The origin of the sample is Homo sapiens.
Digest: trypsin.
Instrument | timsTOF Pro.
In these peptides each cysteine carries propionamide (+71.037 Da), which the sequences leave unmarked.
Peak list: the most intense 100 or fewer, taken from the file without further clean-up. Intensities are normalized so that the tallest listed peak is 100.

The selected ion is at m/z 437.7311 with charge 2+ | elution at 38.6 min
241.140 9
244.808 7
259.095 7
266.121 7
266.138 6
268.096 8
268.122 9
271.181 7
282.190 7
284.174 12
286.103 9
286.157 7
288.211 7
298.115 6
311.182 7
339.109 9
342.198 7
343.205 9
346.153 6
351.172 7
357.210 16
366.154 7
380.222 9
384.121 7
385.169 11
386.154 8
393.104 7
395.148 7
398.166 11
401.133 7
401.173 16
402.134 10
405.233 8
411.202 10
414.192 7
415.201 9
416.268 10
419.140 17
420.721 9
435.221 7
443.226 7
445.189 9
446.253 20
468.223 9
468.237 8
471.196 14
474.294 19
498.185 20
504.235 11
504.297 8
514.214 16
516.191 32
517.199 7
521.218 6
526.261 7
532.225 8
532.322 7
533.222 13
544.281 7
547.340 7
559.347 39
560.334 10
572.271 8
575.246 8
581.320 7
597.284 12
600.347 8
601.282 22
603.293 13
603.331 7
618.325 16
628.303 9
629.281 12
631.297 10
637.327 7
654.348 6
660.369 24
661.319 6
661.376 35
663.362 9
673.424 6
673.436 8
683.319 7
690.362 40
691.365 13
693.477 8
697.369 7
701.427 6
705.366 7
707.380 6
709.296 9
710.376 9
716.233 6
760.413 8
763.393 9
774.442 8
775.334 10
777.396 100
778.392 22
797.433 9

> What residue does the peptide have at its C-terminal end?
Lysine, i.e. K.

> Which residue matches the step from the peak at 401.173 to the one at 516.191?
The gap equals 115.018 and corresponds to aspartate (D), which has a residue mass of 115.027.

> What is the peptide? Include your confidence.
PSSEDLVK (confident, 99%)

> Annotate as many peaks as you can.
[(777.396, "y7"), (690.362, "y6"), (516.191, "b5"), (601.282, "a6"), (498.185, "b5-H2O"), (474.294, "y4"), (419.140, "int SSED"), (401.173, "b4"), (691.365, "y6 13C"), (629.281, "b6"), (445.189, "int SEDL"), (517.199, "b5 13C"), (603.331, "y5")]

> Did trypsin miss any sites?
No missed cleavages.

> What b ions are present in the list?
b4, b5 and b6.

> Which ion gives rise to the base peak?
The peak at m/z 777.396 is y7: the last 7 residues (SSEDLVK), charge 1+.